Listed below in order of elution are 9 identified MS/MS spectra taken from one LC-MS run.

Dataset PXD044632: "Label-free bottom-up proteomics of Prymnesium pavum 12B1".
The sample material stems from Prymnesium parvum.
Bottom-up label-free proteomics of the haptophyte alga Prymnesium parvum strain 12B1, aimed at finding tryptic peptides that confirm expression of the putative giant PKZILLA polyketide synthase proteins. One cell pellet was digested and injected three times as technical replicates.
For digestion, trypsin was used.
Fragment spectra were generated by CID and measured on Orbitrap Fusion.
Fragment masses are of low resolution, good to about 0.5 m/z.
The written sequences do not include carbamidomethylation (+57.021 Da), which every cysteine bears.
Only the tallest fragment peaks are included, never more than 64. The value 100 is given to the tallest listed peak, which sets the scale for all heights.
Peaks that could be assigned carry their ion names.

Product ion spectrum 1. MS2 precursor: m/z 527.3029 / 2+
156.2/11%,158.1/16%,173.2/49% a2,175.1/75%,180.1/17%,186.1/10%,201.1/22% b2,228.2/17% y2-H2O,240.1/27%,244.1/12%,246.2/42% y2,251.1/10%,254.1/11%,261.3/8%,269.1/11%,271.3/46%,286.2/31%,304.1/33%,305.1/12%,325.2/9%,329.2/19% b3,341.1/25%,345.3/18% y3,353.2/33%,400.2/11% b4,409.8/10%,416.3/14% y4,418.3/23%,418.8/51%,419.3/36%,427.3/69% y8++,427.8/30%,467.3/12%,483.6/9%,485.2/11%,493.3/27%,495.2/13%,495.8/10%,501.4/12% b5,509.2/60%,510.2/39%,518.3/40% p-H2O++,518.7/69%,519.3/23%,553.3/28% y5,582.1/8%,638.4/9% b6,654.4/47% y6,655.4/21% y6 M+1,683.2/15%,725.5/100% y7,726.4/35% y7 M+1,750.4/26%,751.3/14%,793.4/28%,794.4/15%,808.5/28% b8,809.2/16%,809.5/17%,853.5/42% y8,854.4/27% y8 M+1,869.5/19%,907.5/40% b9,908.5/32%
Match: SLQATHAVVK 99%

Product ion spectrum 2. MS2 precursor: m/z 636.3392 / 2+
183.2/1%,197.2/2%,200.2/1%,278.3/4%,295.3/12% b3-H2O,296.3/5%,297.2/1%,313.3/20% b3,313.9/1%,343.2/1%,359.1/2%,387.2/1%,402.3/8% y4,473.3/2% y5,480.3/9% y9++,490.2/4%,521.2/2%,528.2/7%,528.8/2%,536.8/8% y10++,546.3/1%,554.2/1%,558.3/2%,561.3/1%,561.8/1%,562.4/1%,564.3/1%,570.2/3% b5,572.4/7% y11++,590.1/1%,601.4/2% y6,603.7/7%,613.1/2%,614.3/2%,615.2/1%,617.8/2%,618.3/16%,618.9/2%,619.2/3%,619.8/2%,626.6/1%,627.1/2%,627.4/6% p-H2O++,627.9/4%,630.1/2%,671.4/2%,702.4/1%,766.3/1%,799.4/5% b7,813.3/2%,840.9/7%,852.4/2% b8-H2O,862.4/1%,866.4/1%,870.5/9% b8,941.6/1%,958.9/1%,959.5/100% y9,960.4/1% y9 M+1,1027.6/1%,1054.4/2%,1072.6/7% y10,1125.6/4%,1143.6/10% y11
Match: KAIPCTQAPSAK 99%

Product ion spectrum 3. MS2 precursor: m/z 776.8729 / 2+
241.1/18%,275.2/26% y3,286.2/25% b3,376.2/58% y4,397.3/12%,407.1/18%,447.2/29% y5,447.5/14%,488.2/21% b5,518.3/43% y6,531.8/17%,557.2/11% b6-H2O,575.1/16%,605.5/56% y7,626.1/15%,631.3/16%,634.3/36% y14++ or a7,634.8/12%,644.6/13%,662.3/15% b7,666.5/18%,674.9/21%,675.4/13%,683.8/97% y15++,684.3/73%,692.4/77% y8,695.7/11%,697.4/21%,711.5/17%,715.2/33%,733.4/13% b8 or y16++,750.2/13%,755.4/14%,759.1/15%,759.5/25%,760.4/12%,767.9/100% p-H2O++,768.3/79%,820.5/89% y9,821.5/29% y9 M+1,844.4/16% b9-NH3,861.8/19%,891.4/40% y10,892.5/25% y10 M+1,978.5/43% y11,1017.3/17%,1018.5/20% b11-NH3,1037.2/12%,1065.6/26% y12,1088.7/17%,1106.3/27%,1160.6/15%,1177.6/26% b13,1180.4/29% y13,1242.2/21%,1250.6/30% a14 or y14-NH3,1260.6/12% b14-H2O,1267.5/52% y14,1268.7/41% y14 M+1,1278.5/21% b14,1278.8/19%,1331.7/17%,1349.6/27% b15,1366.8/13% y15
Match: SVVSDSSAQSSAATAGK 99%

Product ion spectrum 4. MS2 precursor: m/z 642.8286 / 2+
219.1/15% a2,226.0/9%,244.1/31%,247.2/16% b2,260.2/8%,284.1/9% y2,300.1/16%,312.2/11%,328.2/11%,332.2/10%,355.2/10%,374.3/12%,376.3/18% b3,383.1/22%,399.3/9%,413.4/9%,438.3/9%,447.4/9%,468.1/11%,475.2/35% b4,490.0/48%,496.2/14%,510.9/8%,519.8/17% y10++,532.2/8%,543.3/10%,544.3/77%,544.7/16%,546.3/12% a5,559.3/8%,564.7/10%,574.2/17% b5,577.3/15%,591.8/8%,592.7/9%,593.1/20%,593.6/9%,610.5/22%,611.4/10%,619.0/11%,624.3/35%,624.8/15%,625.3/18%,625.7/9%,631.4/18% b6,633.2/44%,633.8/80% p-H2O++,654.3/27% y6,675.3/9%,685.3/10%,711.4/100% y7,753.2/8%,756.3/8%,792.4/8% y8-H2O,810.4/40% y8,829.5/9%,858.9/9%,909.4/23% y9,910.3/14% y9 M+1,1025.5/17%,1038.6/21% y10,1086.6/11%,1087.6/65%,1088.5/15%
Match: FVEVVGPGDTHK 99%

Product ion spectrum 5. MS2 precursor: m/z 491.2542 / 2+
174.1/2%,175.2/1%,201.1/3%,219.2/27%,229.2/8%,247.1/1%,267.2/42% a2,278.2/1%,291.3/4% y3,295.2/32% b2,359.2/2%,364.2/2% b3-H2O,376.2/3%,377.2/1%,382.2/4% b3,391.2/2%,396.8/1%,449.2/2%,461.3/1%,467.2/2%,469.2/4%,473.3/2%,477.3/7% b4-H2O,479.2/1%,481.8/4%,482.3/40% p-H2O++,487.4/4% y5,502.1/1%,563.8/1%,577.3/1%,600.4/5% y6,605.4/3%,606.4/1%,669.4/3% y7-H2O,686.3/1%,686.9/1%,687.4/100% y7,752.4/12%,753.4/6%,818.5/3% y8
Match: YMSLPVSGK 99%

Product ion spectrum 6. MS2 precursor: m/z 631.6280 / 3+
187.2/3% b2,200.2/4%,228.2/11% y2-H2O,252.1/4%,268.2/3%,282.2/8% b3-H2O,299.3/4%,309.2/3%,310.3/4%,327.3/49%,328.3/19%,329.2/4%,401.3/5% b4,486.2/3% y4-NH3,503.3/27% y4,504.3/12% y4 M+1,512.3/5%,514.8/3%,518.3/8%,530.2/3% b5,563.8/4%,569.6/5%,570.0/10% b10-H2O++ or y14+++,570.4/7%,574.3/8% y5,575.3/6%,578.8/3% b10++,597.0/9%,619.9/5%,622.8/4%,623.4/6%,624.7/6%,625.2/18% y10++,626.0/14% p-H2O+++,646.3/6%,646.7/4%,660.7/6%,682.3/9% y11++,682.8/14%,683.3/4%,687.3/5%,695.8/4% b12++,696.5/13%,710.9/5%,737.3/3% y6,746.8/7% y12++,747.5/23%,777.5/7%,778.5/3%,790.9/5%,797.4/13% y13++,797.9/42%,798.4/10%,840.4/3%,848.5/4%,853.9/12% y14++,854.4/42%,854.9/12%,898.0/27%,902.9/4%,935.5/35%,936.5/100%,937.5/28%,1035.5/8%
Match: VSLTEDPEREYAPCAR 99%

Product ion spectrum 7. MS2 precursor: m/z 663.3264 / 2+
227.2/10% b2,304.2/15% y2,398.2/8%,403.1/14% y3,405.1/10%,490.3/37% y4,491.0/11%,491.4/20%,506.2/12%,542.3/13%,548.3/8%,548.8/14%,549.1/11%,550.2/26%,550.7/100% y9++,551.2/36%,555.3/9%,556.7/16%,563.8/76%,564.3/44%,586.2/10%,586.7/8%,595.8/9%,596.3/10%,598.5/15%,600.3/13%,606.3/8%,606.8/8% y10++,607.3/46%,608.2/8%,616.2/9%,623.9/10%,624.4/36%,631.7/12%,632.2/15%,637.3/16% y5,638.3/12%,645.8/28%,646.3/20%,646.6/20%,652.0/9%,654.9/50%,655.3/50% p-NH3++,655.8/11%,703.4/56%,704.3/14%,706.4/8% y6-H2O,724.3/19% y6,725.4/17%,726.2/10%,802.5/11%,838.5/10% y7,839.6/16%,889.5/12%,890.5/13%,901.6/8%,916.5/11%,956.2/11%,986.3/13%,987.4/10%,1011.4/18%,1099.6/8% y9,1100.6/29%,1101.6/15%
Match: ILNM(ox)NSFSVER 90%

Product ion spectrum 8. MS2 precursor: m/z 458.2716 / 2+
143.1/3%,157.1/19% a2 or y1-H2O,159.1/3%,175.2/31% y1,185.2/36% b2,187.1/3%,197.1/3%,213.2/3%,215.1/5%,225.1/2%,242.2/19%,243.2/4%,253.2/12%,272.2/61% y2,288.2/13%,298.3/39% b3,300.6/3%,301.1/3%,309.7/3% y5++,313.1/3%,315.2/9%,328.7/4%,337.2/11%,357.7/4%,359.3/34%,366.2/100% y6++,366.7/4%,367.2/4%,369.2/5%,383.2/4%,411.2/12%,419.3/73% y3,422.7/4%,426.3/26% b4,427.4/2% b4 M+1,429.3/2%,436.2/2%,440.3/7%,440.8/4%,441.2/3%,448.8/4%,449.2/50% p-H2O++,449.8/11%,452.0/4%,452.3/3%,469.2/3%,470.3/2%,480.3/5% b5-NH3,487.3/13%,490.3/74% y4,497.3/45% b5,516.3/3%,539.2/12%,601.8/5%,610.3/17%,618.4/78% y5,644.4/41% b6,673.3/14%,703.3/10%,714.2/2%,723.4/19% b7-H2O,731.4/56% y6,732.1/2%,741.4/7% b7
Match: ALLQAFPR 99%

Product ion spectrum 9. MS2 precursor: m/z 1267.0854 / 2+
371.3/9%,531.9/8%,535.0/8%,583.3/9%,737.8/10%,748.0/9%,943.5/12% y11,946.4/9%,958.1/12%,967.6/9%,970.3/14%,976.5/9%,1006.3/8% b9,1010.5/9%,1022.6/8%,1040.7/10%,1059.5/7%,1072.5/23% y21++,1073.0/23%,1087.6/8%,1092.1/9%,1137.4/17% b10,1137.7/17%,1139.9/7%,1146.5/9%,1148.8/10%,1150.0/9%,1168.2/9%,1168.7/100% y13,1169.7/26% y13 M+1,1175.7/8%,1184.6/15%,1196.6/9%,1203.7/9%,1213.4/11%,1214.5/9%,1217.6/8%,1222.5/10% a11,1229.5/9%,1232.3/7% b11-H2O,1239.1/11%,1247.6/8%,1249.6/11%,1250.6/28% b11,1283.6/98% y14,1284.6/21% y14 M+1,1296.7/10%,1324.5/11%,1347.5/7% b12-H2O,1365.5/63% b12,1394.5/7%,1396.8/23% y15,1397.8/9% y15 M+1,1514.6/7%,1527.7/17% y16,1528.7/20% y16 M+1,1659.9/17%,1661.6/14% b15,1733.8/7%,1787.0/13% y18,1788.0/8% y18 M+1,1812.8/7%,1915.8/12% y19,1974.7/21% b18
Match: SSSQPMEQMMIDPQAAELGAGGGLK 90%